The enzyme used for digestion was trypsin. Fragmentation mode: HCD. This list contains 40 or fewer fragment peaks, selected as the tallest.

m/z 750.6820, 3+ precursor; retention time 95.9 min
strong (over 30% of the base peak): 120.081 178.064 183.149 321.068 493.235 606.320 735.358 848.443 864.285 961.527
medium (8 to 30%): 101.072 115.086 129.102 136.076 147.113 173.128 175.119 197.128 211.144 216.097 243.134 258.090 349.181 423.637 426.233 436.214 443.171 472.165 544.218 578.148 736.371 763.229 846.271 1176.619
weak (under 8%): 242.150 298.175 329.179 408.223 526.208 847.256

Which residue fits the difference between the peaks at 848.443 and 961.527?
The two peaks differ by 113.084; this matches leucine or isoleucine (L/I), residue mass 113.084.

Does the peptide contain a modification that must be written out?
Yes, the peptide is modified: carbamidomethylation on C1, carbamidomethylation on C2 and carbamidomethylation on C4.

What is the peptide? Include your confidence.
1. C(cam)C(cam)PC(cam)GQTPLSQLLELGSSSR (99%)

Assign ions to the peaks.
| m/z | ion |
|---|---|
| 175.119 | y1 |
| 349.181 | y3 |
| 436.214 | y4 |
| 493.235 | y5 |
| 606.320 | y6 |
| 735.358 | y7 |
| 848.443 | y8 |
| 961.527 | y9 |
| 1176.619 | y11 |
| 321.068 | b2 |
| 578.148 | b4 |
| 763.229 | b6 |
| 864.285 | b7 |
| 846.271 | b7-H2O |
| 847.256 | b7-NH3 |
| 183.149 | internal-PL-CO |
| 211.144 | internal-PL |
| 216.097 | internal-SQ |
| 242.150 | internal-QL |
| 243.134 | internal-LE |
| 258.090 | internal-C(cam)P |
| 298.175 | internal-PLS |
| 329.179 | internal-LSQ |
| 426.233 | internal-PLSQ |
| 443.171 | internal-PC(cam)GQ |
| 544.218 | internal-PC(cam)GQT |
| 101.072 | immonium Q |

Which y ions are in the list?
y1, y3, y4, y5, y6, y7, y8, y9 and y11.